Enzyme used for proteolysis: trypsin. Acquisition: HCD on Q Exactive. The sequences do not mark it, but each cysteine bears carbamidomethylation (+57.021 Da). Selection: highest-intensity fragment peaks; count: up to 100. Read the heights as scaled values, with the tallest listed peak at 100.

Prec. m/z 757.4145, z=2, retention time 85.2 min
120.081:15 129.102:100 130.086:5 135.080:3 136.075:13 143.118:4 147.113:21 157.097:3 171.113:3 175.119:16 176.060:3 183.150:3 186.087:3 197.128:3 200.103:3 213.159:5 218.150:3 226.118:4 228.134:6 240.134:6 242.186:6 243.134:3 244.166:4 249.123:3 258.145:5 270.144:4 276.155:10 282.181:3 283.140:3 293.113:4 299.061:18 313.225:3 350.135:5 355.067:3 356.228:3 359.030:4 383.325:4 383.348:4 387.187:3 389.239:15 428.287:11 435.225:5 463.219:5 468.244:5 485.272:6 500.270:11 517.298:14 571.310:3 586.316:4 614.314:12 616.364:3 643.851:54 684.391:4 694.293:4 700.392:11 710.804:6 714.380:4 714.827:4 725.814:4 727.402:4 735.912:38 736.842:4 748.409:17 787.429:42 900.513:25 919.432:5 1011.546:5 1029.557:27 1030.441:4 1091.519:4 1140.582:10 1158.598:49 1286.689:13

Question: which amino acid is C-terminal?
K, that is, lysine.

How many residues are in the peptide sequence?
The peptide has 13 residues.

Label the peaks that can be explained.
y1 +K 147.113; y2 +E 276.155; y3 +L 389.239; y4 +Q 517.298; y5 +V 616.364; y7 +GN 787.429; y8 +I 900.513; y9 +E 1029.557; y10 +E 1158.598; y11 +K 1286.689; y11^2+ 643.851; y12^2+ +L 700.392; b2 +(+43.01)-AL 228.134; b3 +K 356.228; b4 +E 485.272; b5 +E 614.314; b6 +I 727.402; y1-18 129.102; y1-17 130.086; y2-18 258.145; y4-17 500.270; y9-18 1011.546; y10-18 1140.582; b4-17 468.244; a5 586.316; p-18^2+ 748.409; int. IG-28 143.118; int. IG 171.113; int. LK 242.186; int. EI 243.134; int. KEE 387.187

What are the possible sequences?
(+43.01)-ALKEEIGNVQLEK
Match confidence: strong

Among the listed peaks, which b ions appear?
b2, b3, b4, b5 and b6.

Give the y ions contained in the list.
y1, y2, y3, y4, y5, y7, y8, y9, y10, y11 and y12.

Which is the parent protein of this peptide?
Kinectin (KTN1, Q86UP2), residues 840 to 852.

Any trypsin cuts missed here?
The number of missed sites is 1: after K3.